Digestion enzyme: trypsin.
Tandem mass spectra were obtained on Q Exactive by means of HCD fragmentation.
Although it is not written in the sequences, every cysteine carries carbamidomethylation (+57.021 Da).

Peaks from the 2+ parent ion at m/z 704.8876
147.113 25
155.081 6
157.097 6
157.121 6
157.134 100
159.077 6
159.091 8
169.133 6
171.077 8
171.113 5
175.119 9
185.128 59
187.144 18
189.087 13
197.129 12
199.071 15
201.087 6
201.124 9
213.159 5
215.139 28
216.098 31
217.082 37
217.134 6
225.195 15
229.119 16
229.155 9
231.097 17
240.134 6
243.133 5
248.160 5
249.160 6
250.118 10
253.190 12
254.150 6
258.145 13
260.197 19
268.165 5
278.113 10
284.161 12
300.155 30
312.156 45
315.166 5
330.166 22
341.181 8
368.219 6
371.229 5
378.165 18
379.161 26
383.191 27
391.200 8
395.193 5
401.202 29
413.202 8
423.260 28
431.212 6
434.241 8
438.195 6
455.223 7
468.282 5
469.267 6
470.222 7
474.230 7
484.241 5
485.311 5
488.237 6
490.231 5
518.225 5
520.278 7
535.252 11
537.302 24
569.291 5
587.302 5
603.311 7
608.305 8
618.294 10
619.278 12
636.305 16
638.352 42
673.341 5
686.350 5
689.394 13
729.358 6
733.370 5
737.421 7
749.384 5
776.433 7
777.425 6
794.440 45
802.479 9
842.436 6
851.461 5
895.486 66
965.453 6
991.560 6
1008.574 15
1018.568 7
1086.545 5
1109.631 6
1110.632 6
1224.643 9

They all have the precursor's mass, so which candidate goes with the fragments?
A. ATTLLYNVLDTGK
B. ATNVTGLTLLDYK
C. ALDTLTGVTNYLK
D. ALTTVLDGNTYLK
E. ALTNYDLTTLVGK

Answer: C
In terms of matched b and y ions, the counts are 2 for A, 1 for B, 13 for C, 6 for D and 3 for E.

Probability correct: 0.99
What each peak is: a2 = 157.134; y8 = 895.486; b2 = 185.128; LDT-H2O internal = 312.156; y7 = 794.440; y5 = 638.352; DT internal = 217.082; TN internal = 216.098; b3 = 300.155; b4 = 401.202; y3 = 423.260; TL internal = 215.139; b4-H2O = 383.191; TNY internal = 379.161; y1 = 147.113; y4 = 537.302; LDT internal = 330.166; y2 = 260.197; TL-CO internal = 187.144; LD internal = 229.119; y9 = 1008.574; DT-H2O internal = 199.071; TGV internal = 258.145; DT-CO internal = 189.087; TL-H2O internal = 197.129; NY internal = 278.113; NY-CO internal = 250.118; y11 = 1224.643; VT internal = 201.124; NYL internal = 391.200; y7-H2O = 776.433; y6 = 737.421; y4-NH3 = 520.278; GV internal = 157.097; DTLT internal = 431.212; TG internal = 159.077; TGV-H2O internal = 240.134; LTGV internal = 371.229; VTN internal = 315.166